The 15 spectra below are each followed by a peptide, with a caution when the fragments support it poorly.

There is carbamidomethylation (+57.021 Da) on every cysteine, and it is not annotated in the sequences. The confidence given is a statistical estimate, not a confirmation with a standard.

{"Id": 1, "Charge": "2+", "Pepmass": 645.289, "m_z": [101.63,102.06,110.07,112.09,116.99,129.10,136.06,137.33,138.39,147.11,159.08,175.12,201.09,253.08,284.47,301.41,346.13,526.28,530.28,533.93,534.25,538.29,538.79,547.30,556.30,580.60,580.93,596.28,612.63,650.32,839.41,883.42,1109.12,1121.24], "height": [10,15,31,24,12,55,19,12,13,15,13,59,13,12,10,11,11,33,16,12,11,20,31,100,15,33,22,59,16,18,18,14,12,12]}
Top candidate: unknown

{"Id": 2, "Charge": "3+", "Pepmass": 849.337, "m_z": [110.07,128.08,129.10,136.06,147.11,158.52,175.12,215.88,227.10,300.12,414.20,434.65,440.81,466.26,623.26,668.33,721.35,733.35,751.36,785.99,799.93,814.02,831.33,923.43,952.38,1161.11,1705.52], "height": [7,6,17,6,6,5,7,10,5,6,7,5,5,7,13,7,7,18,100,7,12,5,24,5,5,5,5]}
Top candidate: none found

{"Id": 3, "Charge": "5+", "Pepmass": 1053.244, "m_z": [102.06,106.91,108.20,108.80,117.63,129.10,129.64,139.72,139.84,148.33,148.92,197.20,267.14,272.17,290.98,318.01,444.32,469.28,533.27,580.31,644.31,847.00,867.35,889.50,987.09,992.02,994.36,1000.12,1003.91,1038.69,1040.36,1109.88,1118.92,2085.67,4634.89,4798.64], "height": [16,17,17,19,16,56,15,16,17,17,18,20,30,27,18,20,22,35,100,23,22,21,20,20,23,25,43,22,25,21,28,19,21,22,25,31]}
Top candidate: no reliable match

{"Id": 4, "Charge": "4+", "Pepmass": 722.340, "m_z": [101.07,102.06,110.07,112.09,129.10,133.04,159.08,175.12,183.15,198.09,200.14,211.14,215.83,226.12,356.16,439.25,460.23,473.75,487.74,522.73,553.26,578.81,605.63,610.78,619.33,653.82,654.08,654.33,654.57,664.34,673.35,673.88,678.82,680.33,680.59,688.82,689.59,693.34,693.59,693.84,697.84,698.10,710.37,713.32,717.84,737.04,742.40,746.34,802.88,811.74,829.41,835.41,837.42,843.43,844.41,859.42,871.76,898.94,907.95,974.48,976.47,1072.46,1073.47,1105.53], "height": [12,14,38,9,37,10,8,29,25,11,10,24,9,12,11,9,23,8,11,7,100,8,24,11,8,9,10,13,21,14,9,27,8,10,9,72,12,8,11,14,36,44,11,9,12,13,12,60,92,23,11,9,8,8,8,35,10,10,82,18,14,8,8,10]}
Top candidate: ASQS[Phospho]PQKQHPLLDGVDGECPFPSRR
Confidence: fairly confident
Runners-up: AS[Phospho]QSPQKQHPLLDGVDGECPFPSRR, doubtful
Modified residues: phosphorylation on S4
Share of listed intensity explained: 73%
Order not shown by the fragments: A1-S2, Q3-S4, P5-Q8, G14-V15, G17-E18, C19-R24
Explained peaks under the best match: 101.07 = immonium Q, 102.06 = immonium E, 110.07 = immonium H, 112.09 = immonium R-NH3, 133.04 = immonium C(cam), 159.08 = b2, 175.12 = y1, 183.15 = internal PL-CO, 211.14 = internal PL, 226.12 = internal PQ, 356.16 = b4-H3PO4, 439.25 = internal PLLD, 460.23 = y7++, 487.74 = b9-H3PO4++, 553.26 = y9++, 605.63 = y16+++, 610.78 = y10++, 619.33 = internal PQKQH, 688.82 = y12++, 697.84 = parent-H3PO4++++, 698.10 = parent-H3PO4++++ iso1, 717.84 = parent-H2O++++, 742.40 = y6-NH3, 746.34 = y13++, 802.88 = y14++, 811.74 = y21+++, 837.42 = b8-H3PO4, 859.42 = y15++, 898.94 = y16-H2O++, 907.95 = y16++, 974.48 = b9-H3PO4, 976.47 = y17++, 1072.46 = b9, 1073.47 = b9 iso1, 1105.53 = y9

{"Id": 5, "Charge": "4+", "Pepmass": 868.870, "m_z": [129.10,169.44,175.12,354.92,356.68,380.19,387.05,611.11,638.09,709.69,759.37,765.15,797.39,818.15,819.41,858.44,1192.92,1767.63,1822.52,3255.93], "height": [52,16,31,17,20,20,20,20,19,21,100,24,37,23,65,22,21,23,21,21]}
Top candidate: unidentified

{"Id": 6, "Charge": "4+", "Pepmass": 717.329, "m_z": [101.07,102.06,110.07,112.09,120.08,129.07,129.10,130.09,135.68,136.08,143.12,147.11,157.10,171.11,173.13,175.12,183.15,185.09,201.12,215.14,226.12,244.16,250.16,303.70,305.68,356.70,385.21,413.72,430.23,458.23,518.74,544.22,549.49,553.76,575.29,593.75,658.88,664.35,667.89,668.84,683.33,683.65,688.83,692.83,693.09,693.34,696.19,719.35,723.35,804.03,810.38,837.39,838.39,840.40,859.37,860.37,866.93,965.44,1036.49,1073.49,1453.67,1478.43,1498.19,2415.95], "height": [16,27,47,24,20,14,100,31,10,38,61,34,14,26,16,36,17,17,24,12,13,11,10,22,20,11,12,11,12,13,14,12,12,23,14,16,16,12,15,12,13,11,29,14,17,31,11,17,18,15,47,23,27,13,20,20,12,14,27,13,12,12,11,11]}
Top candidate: RRSS[Phospho]DKFCSPISSELAQNHEFYK
Confidence: tentative
Runners-up: RRS[Phospho]SDKFCSPISSELAQNHEFYK, tentative; RRSSDKFCS[Phospho]PISSELAQNHEFYK, doubtful
Explained peaks under the best match: 101.07 = immonium Q, 102.06 = immonium E, 110.07 = immonium H, 112.09 = immonium R-NH3, 120.08 = immonium F, 129.10 = y1-H2O, 130.09 = y1-NH3, 136.08 = immonium Y, 147.11 = y1, 356.70 = b6-H3PO4++, 385.21 = internal SPIS, 430.23 = b7-H3PO4++, 518.74 = y8++, 553.76 = b9-H3PO4++, 575.29 = y9++, 593.75 = b9-H2O++, 683.33 = y11++, 692.83 = parent-H3PO4++++, 693.09 = parent-H3PO4++++ iso1, 693.34 = parent-H3PO4++++ iso2, 723.35 = y5, 804.03 = b20+++, 810.38 = b6, 837.39 = y6, 859.37 = b14++, 866.93 = b15-H3PO4++, 965.44 = y7, 1036.49 = y8

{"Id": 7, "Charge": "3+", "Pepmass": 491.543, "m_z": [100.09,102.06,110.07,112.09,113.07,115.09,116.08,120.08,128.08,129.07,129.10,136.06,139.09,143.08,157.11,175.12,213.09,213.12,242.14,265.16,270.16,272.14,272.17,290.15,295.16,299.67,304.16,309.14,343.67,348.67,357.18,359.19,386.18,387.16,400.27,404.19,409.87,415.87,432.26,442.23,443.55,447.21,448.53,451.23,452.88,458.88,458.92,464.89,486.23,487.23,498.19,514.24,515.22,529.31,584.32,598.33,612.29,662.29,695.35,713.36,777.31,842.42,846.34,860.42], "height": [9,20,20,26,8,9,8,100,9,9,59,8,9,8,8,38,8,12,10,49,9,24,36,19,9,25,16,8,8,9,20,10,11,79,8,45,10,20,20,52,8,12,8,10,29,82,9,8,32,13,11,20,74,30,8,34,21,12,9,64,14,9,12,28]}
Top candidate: no peptide assigned

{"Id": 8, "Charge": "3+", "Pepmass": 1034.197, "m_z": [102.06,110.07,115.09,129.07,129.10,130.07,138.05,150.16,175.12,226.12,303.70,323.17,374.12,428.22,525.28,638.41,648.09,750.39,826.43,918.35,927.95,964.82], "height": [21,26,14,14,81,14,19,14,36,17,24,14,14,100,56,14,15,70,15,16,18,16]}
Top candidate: unidentified

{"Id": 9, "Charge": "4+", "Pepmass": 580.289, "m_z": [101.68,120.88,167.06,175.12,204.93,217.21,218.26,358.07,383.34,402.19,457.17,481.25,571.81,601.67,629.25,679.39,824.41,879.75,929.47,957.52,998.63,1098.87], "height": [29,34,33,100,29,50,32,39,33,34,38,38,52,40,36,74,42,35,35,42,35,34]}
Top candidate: unknown

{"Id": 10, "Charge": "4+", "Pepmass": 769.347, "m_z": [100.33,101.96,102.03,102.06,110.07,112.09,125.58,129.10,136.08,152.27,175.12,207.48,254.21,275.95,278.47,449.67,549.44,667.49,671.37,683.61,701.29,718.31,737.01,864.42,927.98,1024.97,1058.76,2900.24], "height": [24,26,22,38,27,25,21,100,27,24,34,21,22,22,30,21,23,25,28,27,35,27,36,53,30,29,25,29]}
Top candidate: no reliable match

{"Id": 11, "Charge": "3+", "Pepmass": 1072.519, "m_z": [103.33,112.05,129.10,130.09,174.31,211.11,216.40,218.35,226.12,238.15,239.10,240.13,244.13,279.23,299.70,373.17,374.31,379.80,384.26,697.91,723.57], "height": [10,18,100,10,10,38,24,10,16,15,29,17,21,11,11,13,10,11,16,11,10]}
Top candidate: none found

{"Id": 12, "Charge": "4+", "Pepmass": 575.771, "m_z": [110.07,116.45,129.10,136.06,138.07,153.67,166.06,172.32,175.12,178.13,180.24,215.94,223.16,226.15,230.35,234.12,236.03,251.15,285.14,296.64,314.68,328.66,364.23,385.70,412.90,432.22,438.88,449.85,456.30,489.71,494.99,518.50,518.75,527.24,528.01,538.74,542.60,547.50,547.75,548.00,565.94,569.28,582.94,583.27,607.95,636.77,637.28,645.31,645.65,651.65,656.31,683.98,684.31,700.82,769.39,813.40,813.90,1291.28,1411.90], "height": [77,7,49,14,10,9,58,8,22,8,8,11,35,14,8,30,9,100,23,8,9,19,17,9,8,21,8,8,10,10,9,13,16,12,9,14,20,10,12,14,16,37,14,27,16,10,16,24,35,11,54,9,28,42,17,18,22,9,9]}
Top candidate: IHLGSS[Phospho]PKKGGNCDLSHQER
Confidence: fairly confident
Runners-up: IHLGS[Phospho]SPKKGGNCDLSHQER, doubtful
Modified residues: phosphorylation on S6
Share of listed intensity explained: 52%
Order not shown by the fragments: G4-S6, P7-K8, G10-D14, Q18-E19
Explained peaks under the best match: 110.07 = immonium H, 175.12 = y1, 223.16 = a2, 226.15 = internal PK, 251.15 = b2, 285.14 = y4++, 328.66 = y5++, 364.23 = b3, 432.22 = y3, 542.60 = y14+++, 547.50 = y19++++, 547.75 = y19++++ iso1, 548.00 = y19++++ iso2, 569.28 = y4, 636.77 = y11++, 637.28 = y11++ iso1, 656.31 = y5, 683.98 = y18+++, 700.82 = y12++, 769.39 = y6, 813.40 = y14++, 813.90 = y14++ iso1

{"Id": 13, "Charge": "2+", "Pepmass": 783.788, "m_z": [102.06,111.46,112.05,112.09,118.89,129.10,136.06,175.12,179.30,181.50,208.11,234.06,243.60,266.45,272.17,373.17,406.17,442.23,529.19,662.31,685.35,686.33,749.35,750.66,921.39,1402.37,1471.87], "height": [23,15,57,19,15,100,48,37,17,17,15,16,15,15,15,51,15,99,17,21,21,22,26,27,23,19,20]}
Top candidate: no confident match

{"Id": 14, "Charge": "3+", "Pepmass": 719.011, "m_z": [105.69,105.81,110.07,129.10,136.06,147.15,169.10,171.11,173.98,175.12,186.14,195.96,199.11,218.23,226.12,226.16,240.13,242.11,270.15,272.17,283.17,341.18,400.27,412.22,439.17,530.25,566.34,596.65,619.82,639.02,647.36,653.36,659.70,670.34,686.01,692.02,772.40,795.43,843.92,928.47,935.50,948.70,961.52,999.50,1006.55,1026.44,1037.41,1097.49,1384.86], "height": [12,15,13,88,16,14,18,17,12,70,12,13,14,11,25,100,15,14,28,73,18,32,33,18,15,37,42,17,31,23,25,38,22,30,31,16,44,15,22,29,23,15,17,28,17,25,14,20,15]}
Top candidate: no reliable match

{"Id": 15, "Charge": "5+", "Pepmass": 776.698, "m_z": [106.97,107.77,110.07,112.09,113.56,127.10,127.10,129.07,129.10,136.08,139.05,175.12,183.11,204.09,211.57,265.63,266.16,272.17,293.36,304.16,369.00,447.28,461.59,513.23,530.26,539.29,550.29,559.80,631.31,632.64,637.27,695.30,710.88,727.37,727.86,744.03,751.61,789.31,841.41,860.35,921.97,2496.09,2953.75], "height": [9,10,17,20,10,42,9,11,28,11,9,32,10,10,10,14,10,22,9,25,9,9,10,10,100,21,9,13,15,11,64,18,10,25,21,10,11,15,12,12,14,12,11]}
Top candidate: unidentified

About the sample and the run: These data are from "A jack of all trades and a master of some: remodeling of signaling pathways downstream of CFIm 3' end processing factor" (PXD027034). The sample originates from Homo sapiens. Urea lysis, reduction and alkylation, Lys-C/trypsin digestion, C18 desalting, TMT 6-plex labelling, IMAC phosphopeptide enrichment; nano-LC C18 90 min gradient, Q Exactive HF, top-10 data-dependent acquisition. Data were collected on Q Exactive HF.